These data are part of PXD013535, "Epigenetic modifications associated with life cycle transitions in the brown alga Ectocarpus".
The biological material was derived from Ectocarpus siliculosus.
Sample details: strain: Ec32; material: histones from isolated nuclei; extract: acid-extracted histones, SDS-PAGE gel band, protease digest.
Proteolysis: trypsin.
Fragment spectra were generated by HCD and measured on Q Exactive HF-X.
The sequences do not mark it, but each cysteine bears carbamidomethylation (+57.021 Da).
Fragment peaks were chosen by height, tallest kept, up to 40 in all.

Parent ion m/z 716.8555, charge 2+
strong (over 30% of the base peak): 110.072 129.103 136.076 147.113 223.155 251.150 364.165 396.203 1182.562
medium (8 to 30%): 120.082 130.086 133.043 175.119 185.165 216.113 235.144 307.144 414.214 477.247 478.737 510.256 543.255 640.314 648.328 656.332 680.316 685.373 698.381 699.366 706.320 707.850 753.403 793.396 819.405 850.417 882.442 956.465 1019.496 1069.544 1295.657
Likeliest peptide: HLYHELYLGCK [almost certain, 99%]
Calculated mass: 1431.6969 Da
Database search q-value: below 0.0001
Species: Ectocarpus siliculosus
Annotated peaks:
m/z 251.150: b2
m/z 223.155: a2
m/z 110.072: imm. H
m/z 1182.562: y9
m/z 129.103: y1-H2O
m/z 136.076: imm. Y
m/z 364.165: y3
m/z 147.113: y1
m/z 396.203: b3-H2O
m/z 1019.496: y8
m/z 307.144: y2
m/z 640.314: y5
m/z 477.247: y4
m/z 882.442: y7
m/z 956.465: b7
m/z 414.214: b3
m/z 130.086: y1-NH3
m/z 793.396: b6
m/z 648.328: y10^2+
m/z 680.316: b5
m/z 753.403: y6
m/z 707.850: prec-H2O^2+
m/z 1295.657: y10
m/z 1069.544: b8
m/z 478.737: b7^2+
m/z 543.255: internal LYHE
m/z 133.043: imm. C(cam)
m/z 510.256: y8^2+